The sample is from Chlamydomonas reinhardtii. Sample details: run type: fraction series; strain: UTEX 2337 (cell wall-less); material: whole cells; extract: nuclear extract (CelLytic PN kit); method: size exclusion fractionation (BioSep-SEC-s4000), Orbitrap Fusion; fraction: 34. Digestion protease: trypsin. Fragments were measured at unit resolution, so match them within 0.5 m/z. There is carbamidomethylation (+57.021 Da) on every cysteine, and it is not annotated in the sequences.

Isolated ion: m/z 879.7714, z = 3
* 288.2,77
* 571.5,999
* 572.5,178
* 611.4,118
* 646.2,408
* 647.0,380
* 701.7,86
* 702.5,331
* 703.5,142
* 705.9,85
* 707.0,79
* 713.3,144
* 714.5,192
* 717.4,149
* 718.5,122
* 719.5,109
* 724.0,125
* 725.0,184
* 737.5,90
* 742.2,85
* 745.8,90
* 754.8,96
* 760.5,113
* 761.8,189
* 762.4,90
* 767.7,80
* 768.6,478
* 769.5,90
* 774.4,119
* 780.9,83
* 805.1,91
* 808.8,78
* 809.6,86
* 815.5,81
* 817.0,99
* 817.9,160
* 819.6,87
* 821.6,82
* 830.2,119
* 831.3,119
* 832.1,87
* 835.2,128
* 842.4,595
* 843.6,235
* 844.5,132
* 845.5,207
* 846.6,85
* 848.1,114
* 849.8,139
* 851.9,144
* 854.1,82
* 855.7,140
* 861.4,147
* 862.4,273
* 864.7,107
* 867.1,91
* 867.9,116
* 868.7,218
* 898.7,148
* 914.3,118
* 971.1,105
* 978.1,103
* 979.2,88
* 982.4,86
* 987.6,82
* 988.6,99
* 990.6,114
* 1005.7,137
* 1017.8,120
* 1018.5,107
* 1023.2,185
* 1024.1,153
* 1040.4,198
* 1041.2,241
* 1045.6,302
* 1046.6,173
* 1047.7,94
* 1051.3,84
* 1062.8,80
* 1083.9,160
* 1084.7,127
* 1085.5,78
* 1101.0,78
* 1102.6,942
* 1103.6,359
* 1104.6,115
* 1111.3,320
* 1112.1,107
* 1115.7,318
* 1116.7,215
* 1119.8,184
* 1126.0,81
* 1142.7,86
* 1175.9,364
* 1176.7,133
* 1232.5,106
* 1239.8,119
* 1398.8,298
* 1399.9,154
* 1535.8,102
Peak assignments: y2 +LR = 288.2, y8 = 842.4, y9 +Y = 1005.7, y10 +P = 1102.6, y11 +H = 1239.8, y13++ +AD = 713.3, y20++ = 1017.8, b6 = 717.4, b7 +G = 774.4, b11 = 1115.7, b14 +PAD = 1398.8, b15 +H = 1535.8, b15++ = 768.6, b17++ +PY = 898.7, b22++ = 1111.3, b23++ +E = 1175.9, b16-NH3++ = 808.8, b16++ or y15-H2O++ = 817.0, b10 or y9-H2O = 987.6, y8 isotope = 843.6, y10 isotope = 1103.6, b11 isotope = 1116.7, b14 isotope = 1399.9
Assignment: RQGYVLGVGGQPADHPYPAAADELR
Confidence: 99%
Mods: none
Calculated mass: 2636.3095 Da
Precursor mass error: -6.5 ppm
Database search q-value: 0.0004
Neutral mass: 2636.292 Da
Residues whose order the peaks leave open: R1-V5, V8-Q11, A13-D14, P18-D22, L24-R25